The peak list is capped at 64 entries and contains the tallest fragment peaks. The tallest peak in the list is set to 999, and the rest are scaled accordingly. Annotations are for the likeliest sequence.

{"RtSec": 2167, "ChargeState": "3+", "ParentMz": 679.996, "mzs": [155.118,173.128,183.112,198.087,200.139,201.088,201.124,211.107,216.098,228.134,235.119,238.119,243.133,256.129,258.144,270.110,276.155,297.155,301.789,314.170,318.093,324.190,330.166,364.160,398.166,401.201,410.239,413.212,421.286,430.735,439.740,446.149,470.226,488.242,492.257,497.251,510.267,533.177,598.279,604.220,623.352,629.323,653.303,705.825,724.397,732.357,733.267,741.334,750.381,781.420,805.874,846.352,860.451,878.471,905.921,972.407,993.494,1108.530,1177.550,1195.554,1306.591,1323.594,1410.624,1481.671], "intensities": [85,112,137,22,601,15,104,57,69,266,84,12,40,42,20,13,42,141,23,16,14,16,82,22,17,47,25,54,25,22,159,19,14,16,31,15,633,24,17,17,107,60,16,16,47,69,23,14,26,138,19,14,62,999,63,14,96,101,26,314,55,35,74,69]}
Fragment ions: 173.128: int. LS-CO, 183.112: int. LS-H2O, 198.087: int. SQ-H2O, 200.139: a2, 201.088: int. EA, 201.124: int. LS, 211.107: b2-NH3, 216.098: int. SQ, 228.134: b2, 235.119: int. PH, 238.119: int. PGT-H2O, 243.133: int. LE, 256.129: int. PGT, 258.144: y2-H2O, 276.155: y2, 297.155: b3-H2O, 314.170: int. LEA, 318.093: int. SDD, 330.166: int. SLE, 364.160: int. PHE, 401.201: int. SLEA, 410.239: b4-H2O, 413.212: y3, 430.735: y8-H2O 2+, 439.740: y8 2+, 446.149: int. QSDD, 488.242: y9-H2O 2+, 492.257: y4-H2O, 497.251: y9 2+, 510.267: y4, 598.279: y11 2+, 623.352: y5, 653.303: y12-H2O 2+, 705.825: y13 2+, 724.397: y6, 741.334: y14 2+, 781.420: y7, 805.874: y15 2+, 860.451: y8-H2O, 878.471: y8, 905.921: y17 2+, 993.494: y9, 1108.530: y10, 1177.550: y11-H2O, 1195.554: y11, 1306.591: y12-NH3, 1323.594: y12, 1410.624: y13, 1481.671: y14
Plausible peptides: {"NLSLEASQSDDPGTLPHEK": "firm, 99%"}
PTMs: none
Chemical formula: C85H136N24O34
Monoisotopic mass: 2036.9651 Da
Share of listed intensity explained: 92%
Bond coverage: 15 of 18
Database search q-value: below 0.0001
From protein: AP-3 complex subunit delta (SMACR_08352, A0A8S8ZNZ5)
Order not shown by the fragments: N1-L2, S3-L4, E18-K19

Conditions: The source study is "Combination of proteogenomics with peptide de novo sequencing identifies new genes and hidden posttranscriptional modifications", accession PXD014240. The sample analysed here came from Sordaria macrospora. The sample: strain: R19027 (wild type); genotype: wild type; genome: PRJNA391581; material: mycelium; time: 7 days; medium: BMM liquid medium; method: trypsin digestion, pH 8. The protein sample was treated with trypsin for digestion.